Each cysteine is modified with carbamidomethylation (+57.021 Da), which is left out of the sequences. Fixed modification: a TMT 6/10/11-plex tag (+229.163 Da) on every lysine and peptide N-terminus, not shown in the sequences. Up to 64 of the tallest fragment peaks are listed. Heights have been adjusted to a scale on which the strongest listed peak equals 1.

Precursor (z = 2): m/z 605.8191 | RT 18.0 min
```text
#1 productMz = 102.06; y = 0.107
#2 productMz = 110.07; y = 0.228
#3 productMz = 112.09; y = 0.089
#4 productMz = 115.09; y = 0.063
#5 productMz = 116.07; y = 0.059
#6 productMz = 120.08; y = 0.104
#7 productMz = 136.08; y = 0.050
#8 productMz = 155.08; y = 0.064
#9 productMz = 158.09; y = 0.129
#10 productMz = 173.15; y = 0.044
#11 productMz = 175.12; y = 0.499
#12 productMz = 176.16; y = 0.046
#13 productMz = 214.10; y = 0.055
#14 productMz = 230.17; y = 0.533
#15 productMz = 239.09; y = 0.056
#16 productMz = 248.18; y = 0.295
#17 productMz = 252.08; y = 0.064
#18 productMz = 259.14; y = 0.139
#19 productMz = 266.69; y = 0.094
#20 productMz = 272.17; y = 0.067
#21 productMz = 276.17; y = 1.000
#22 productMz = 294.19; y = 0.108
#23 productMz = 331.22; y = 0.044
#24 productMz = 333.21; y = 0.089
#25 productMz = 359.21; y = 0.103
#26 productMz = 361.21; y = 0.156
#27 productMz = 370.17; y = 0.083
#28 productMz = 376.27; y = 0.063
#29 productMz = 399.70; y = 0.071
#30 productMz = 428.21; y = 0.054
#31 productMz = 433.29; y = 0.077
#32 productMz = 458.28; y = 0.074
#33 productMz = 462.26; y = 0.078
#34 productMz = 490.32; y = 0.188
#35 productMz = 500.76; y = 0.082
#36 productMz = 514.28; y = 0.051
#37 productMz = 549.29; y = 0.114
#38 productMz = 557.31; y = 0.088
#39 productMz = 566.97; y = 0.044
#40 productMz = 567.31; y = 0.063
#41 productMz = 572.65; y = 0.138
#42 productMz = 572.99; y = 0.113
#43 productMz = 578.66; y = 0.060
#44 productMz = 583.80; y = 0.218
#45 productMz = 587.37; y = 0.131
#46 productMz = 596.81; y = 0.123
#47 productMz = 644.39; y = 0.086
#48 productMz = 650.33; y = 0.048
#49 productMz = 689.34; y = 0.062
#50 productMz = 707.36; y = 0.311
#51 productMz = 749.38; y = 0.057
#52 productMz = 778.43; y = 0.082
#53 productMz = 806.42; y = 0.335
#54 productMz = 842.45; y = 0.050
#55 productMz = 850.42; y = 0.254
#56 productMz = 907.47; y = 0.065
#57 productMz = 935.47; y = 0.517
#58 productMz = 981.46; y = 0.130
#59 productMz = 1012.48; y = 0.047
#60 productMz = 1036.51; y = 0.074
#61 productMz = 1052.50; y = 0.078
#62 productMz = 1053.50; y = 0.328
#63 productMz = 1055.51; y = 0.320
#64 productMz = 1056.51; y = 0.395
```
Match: MTSTGVETR
Conf.: 99%
Molecular formula: C46[13C]4H88N13[15N]O18S; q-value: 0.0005; From protein: Ribosomal protein S6 kinase (rps6ka4, A0A8M2BCZ3); Protein positions: 745-753; Species: Danio rerio; Order not fixed by the main ion series: none
Annotation:
m/z 102.06: immonium E
m/z 112.09: immonium R-NH3
m/z 158.09: y1-NH3
m/z 175.12: y1
m/z 230.17: cleaved tag
m/z 259.14: y2-NH3
m/z 276.17: y2
m/z 333.21: a1
m/z 361.21: b1
m/z 462.26: b2
m/z 549.29: b3
m/z 596.81: precursor-H2O(2+)
m/z 650.33: b4
m/z 689.34: b5-H2O
m/z 707.36: b5
m/z 749.38: y7
m/z 778.43: a6
m/z 806.42: b6
m/z 850.42: y8
m/z 907.47: a7
m/z 935.47: b7
m/z 1036.51: b8

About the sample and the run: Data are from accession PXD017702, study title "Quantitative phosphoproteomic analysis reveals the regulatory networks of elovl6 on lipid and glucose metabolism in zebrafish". Sample: Danio rerio. Sample conditions: material: liver; extract: IMAC phosphopeptide enrichment; tmt mix: wild type and elovl6 knockout livers. The proteins were cleaved with trypsin. Instrument used: Q Exactive Plus. Fragmentation used: HCD.